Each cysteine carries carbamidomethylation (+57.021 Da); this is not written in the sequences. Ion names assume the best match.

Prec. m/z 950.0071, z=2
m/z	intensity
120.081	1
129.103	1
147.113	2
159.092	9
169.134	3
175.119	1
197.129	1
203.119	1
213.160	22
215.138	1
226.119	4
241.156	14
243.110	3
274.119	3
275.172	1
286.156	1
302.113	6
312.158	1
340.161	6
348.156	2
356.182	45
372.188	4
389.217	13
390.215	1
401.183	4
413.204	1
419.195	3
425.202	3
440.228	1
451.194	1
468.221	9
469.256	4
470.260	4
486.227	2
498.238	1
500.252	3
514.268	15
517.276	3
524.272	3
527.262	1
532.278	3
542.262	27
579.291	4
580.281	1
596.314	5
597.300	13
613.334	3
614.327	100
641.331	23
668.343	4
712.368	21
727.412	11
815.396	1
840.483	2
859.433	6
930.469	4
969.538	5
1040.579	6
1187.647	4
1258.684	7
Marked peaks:
- 147.113: y1 +K
- 275.172: y2 +Q
- 389.217: y3 +N
- 517.276: y4 +Q
- 614.327: y5 +P
- 727.412: y6 +I
- 969.538: y8 +EI
- 1040.579: y9 +A
- 1187.647: y10 +F
- 1258.684: y11 +A
- 241.156: b2 +[Delta:H(2)C(2)]-TI
- 356.182: b3 +D
- 542.262: b4 +W
- 641.331: b5 +V
- 712.368: b6 +A
- 859.433: b7 +F
- 930.469: b8 +A
- 129.103: y1-H2O
- 372.188: y3-NH3
- 500.252: y4-NH3
- 597.300: y5-NH3
- 213.160: a2
- 514.268: a4
- 613.334: a5
- 226.119: int. PQ
- 243.110: int. QN
- 274.119: int. DW-CO
- 286.156: int. WV
- 302.113: int. DW
- 340.161: int. PQN
- 348.156: int. FAE
- 401.183: int. DWV
- 419.195: int. AFAE
- 468.221: int. PQNQ
- 120.081: F immonium
- 159.092: W immonium
Best hit: [Delta:H(2)C(2)]-TIDWVAFAEIIPQNQK (probable, 90%)
Modifications: an acetaldehyde adduct on the N-terminus | Monoisotopic mass: 1897.9938 Da | Precursor mass error: +3.1 ppm | Cleavages seen: 13 of 15 | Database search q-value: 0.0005 | From protein: ATP synthase peripheral stalk subunit d, mitochondrial (ATP5PD, O75947) | Species: Homo sapiens | Measured neutral mass: 1898.000 Da

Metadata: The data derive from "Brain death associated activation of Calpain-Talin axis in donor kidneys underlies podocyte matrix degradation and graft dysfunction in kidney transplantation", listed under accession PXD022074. Sampled organism(s): Homo sapiens. The sample: run type: fraction series; material: kidney cortex biopsy, pooled; fraction: gel slice 20. Peptides were produced with trypsin as the protease. Instrument = Q Exactive HF.